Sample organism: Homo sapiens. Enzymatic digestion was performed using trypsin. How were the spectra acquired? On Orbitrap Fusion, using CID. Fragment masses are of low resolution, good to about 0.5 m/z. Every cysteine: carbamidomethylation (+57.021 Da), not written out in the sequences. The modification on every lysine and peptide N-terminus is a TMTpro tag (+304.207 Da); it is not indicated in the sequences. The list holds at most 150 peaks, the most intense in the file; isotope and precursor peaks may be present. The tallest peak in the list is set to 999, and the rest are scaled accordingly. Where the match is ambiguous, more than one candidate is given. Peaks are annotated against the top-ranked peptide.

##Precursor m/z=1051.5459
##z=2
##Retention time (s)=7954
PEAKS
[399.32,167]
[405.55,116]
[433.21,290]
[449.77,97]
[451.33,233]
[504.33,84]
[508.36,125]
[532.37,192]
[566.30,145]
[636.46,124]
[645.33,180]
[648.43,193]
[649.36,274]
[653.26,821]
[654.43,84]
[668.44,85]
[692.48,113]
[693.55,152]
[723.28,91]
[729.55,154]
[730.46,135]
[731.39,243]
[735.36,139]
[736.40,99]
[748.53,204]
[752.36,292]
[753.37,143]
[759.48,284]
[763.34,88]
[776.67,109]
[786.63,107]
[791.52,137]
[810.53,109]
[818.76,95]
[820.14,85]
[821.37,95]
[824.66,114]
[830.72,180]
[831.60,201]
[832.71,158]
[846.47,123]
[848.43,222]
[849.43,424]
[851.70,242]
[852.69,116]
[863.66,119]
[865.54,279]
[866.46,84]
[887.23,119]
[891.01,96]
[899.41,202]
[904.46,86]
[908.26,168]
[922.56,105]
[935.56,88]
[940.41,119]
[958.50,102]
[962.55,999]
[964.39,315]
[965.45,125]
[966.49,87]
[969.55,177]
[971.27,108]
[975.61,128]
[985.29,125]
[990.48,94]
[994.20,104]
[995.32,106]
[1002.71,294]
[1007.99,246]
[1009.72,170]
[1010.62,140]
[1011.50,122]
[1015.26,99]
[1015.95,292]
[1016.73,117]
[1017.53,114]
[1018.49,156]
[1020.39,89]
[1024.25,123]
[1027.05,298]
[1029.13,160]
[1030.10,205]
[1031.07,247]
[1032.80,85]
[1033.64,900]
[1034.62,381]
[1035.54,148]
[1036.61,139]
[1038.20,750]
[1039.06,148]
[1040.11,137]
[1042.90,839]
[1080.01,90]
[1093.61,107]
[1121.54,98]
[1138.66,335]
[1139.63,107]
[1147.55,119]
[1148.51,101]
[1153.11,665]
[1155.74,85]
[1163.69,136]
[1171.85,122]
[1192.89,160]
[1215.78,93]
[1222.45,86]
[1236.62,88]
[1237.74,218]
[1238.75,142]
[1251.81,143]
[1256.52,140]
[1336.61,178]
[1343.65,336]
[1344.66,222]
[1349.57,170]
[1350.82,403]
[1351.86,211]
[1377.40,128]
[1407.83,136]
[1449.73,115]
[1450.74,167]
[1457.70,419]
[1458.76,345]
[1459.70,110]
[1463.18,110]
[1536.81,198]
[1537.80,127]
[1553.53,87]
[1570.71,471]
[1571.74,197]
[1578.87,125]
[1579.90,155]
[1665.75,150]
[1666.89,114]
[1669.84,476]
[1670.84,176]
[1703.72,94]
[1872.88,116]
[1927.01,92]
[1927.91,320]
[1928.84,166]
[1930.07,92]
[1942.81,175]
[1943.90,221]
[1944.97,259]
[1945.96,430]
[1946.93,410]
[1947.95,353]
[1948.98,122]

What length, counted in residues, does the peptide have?
Residue count: 15.

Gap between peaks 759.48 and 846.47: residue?
Gap of 86.99 observed, consistent with residue mass 87.03 for serine (S).

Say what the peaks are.
b1 or y7^2 = 433.21, a2 = 504.33, b2 = 532.37, y4 = 566.30, b3 = 645.33, y12^2 = 729.55, y6-NH3 = 735.36, y6 = 752.36, y6 M+1 = 753.37, b4 = 759.48, b5 = 846.47, y7-NH3 = 848.43, y7 = 865.54, y7 M+1 = 866.46, y8 = 964.39, y8 M+1 = 965.45, b6 = 1009.72, precursor-H2O^2 = 1042.90, y9 = 1093.61, b7 = 1138.66, b7 M+1 = 1139.63, b8 = 1237.74, b8 M+1 = 1238.75, y10 = 1256.52, y11 = 1343.65, y11 M+1 = 1344.66, b9 = 1350.82, b9 M+1 = 1351.86, b10 = 1407.83, y12 = 1457.70, y12 M+1 = 1458.76, b11 = 1536.81, b11 M+1 = 1537.80, y13 = 1570.71, y13 M+1 = 1571.74, y14 = 1669.84, y14 M+1 = 1670.84, b14 = 1927.91, b14 M+1 = 1928.84

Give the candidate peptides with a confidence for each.
1) QVLNSYEVLGEEFDR (99%)

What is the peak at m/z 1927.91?
The ion b14 accounts for m/z 1927.91: the first 14 residues (QVLNSYEVLGEEFD), charge 1+.

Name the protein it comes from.
HAUS augmin-like complex subunit 4 (HAUS4, Q9H6D7), residues 322 to 336.